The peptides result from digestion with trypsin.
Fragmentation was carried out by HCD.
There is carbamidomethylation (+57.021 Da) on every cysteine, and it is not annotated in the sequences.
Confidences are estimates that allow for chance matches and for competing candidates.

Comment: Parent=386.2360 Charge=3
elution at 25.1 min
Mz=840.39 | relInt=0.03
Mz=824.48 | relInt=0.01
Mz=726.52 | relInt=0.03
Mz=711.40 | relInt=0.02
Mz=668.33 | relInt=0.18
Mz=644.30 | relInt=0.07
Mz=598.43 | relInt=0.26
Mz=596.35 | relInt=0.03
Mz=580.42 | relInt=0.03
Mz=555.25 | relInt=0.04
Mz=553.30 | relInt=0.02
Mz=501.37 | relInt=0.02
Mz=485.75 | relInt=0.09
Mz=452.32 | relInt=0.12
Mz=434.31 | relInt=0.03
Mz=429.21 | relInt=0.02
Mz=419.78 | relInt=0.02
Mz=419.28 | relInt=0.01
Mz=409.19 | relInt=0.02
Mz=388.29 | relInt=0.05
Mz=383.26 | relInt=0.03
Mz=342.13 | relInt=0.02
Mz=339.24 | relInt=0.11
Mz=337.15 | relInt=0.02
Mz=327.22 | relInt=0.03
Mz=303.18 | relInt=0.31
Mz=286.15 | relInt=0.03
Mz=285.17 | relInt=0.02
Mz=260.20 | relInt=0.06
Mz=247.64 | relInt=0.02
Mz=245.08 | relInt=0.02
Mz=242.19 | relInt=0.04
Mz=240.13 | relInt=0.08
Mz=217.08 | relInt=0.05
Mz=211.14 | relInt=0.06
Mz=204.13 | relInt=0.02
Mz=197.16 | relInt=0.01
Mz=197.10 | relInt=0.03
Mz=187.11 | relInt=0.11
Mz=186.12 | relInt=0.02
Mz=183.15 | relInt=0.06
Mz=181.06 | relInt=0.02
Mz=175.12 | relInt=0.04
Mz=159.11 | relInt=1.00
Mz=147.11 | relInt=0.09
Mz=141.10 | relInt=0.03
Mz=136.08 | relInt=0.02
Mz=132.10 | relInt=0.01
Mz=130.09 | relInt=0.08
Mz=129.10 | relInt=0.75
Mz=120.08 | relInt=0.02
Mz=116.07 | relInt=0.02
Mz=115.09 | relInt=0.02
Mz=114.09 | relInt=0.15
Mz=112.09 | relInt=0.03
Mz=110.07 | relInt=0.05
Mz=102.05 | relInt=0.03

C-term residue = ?
Lysine, i.e. K.

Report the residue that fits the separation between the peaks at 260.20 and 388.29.
Peak-to-peak difference 128.09; matches lysine (K), residue mass 128.09.

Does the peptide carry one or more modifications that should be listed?
Negative.

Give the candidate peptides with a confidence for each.
- SVDEKPIKIK | 0.99

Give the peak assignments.
147.11 y(1), 260.20 y(2), 388.29 y(3), 501.37 y(4), 598.43 y(5), 726.52 y(6), 187.11 b(2), 129.10 y(1)-H2O, 130.09 y(1)-NH3, 242.19 y(2)-H2O, 419.28 y(7)-H2O 2+, 159.11 a(2), 339.24 internal-KPI, 452.32 internal-PIKI, 102.05 immonium E

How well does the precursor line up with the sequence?
The mass error is -0.1 ppm, as the calculated m/z is 386.2361.

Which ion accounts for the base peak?
The identity of the m/z 159.11 peak is a(2): the first 2 residues (SV), charge 1+, minus CO.